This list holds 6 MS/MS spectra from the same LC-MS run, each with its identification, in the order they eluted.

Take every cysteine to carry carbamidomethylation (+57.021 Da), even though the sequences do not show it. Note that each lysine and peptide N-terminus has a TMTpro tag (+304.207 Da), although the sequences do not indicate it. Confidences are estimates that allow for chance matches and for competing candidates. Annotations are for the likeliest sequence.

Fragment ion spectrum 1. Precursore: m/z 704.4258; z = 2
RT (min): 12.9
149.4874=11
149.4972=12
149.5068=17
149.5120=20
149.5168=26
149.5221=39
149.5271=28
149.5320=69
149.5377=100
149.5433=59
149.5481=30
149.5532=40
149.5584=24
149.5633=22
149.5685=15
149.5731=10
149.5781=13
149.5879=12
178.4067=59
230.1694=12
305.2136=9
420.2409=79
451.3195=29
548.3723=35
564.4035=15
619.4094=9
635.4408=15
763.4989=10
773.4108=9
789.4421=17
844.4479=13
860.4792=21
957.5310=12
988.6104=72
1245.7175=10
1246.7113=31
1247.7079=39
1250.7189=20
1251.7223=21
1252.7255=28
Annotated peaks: 451.3195 is y1 | 564.4035 is y2 | 635.4408 is y3 | 763.4989 is y4 | 988.6104 is y6 | 420.2409 is b1 | 773.4108 is b4 | 844.4479 is b5 | 957.5310 is b6 | 305.2136 is tag ion
Possible peptides: {"DPQQALK": "confident, 99%"}

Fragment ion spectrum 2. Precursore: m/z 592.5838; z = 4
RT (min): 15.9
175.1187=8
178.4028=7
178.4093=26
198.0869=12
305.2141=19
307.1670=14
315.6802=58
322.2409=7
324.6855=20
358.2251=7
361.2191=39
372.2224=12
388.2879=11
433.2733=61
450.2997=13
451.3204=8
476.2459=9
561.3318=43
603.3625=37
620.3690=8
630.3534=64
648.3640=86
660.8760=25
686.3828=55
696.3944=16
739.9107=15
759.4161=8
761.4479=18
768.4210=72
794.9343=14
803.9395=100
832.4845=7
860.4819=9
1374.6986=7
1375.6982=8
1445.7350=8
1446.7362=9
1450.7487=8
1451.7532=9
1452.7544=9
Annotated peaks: 175.1187 is y1 | 361.2191 is y3 | 476.2459 is y4 | 686.3828 is y6 | 603.3625 is y8^2 | 660.8760 is y9^2 | 696.3944 is y10^2 | 739.9107 is y11^2 | 768.4210 is y12^2 | 803.9395 is y13^2 | 860.4819 is y14^2 | 433.2733 is b1 | 561.3318 is b2 | 648.3640 is b3 | 761.4479 is b4 | 832.4845 is b5 | 759.4161 is y12-H2O^2 | 794.9343 is y13-H2O^2 | 630.3534 is b3-H2O | 620.3690 is a3 | 305.2141 is tag ion
Possible peptides: {"QQSIAGSADSKPIDVSR": "confident, 99%"}

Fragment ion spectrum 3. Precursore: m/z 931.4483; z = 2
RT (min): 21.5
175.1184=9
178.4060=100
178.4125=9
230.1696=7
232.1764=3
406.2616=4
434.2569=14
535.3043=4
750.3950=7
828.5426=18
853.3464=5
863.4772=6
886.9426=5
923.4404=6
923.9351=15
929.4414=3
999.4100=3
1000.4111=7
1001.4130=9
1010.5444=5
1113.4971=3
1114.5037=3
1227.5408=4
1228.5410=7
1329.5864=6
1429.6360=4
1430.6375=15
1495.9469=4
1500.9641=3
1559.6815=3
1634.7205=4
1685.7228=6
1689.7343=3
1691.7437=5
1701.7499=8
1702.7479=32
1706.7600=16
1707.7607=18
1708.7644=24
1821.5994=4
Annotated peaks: 175.1184 is y1 | 999.4100 is y8 | 434.2569 is b1 | 535.3043 is b2 | 750.3950 is b4 | 863.4772 is b5 | 1010.5444 is b6 | 406.2616 is a1
Possible peptides: {"ETTNIFSNCGCVR": "fairly confident, 90%"}

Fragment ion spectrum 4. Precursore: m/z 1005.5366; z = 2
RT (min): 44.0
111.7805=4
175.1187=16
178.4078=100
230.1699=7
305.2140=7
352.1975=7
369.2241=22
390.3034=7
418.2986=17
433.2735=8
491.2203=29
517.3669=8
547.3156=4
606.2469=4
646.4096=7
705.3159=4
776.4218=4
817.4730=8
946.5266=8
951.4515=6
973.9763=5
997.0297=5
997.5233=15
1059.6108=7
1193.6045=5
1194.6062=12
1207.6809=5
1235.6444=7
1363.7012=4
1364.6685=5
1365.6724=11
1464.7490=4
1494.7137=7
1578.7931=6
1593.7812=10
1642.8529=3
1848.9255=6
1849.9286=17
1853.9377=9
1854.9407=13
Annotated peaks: 175.1187 is y1 | 369.2241 is y3 | 1193.6045 is y10 | 1364.6685 is y12 | 418.2986 is b1 | 517.3669 is b2 | 646.4096 is b3 | 817.4730 is b5 | 352.1975 is y3-NH3 | 390.3034 is a1 | 997.0297 is p-NH3^2 | 305.2140 is tag ion
Possible peptides: {"LVEGNPNWLQGEPPR": "fairly confident, 90%"}

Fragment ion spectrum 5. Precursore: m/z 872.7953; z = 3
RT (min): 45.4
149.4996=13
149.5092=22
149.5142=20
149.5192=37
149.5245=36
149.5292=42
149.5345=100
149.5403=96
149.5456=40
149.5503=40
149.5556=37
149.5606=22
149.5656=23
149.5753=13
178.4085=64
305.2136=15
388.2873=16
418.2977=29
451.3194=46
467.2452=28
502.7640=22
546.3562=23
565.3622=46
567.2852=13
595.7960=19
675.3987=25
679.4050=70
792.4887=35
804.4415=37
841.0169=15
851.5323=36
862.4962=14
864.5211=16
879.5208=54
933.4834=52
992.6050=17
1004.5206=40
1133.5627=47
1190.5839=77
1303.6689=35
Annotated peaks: 451.3194 is y1 | 565.3622 is y2 | 679.4050 is y3 | 792.4887 is y4 | 879.5208 is y5 | 992.6050 is y6 | 418.2977 is b1 | 546.3562 is b2 | 675.3987 is b3 | 804.4415 is b4 | 933.4834 is b5 | 1004.5206 is b6 | 1133.5627 is b7 | 1190.5839 is b8 | 1303.6689 is b9 | 862.4962 is y5-NH3 | 305.2136 is tag ion
Possible peptides: {"IQEEEAEGISSM(+15.99)LSLNNK": "confident, 99%"}

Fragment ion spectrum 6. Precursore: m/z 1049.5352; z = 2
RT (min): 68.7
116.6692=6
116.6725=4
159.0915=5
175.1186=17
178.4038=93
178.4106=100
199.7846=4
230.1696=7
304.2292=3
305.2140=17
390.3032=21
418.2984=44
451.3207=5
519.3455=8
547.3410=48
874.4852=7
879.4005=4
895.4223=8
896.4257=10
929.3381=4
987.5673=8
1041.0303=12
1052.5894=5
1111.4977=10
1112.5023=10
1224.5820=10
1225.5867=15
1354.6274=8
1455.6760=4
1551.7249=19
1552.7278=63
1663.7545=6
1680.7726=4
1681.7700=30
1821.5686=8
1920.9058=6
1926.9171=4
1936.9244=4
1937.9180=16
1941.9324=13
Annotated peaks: 175.1186 is y1 | 895.4223 is y6 | 1111.4977 is y8 | 1224.5820 is y9 | 1551.7249 is y12 | 1680.7726 is y13 | 418.2984 is b1 | 547.3410 is b2 | 874.4852 is b5 | 987.5673 is b6 | 1663.7545 is y13-NH3 | 390.3032 is a1 | 519.3455 is a2 | 159.0915 is immonium W | 305.2140 is tag ion | 1112.5023 is y8 isotope | 1225.5867 is y9 isotope
Possible peptides: {"IEPTELSENCFWLR": "fairly confident, 90%"}

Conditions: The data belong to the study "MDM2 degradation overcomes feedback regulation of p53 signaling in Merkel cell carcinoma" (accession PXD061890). Taxonomy: Homo sapiens. The protein sample was treated with trypsin for digestion. Acquired on Orbitrap Fusion Lumos with HCD.